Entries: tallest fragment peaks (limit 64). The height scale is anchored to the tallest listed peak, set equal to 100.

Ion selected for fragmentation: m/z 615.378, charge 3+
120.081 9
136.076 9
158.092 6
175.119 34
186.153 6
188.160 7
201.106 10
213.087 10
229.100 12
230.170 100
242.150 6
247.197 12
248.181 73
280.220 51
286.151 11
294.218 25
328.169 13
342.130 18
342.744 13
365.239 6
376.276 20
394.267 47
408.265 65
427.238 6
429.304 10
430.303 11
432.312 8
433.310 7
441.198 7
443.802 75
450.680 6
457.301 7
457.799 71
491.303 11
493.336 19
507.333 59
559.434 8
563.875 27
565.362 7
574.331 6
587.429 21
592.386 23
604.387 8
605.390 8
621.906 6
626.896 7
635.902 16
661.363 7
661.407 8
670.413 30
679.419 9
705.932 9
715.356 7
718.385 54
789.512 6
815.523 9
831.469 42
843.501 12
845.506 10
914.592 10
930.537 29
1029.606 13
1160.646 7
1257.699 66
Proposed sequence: (tmt)-K(tmt)PMVVLGSSALQR
Certainty: almost certain
PTMs: a TMT 6/10/11-plex tag on the N-terminus and a TMT 6/10/11-plex tag on K1 | Calculated monoisotopic mass: 1843.1119 Da | Share of listed intensity explained: 62% | Source protein: NADH-ubiquinone oxidoreductase 75 kDa subunit, mitochondrial (Ndufs1, Q66HF1) | Protein positions: 471-483 | Measured neutral mass: 1843.112 Da
Fragment matches:
158.092	y1-NH3
175.119	y1
201.106	internal-PM-CO
229.100	internal-PM
230.170	tag ion
242.150	internal-LQ
286.151	y2-NH3
294.218	b1²⁺
328.169	internal-PMV
342.744	b2²⁺
408.265	b3²⁺
427.238	internal-PMVV
457.799	b4²⁺
507.333	b5²⁺
559.434	a1
563.875	b6²⁺
574.331	y5
587.429	b1
592.386	b7²⁺
626.896	b8-H2O²⁺
635.902	b8²⁺
661.363	y6
670.413	b9-H2O²⁺
679.419	b9²⁺
705.932	b10-H2O²⁺
718.385	y7
815.523	b3
831.469	y8
914.592	b4
930.537	y9
1029.606	y10
1160.646	y11
1257.699	y12

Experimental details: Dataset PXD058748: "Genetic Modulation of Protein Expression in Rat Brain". The sample was prepared from Rattus norvegicus. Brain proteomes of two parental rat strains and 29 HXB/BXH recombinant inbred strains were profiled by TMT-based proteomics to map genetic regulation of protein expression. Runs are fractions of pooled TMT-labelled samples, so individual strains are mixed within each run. The sample: material: whole brain. Proteins were proteolysed with trypsin. These are HCD spectra acquired on Orbitrap Fusion.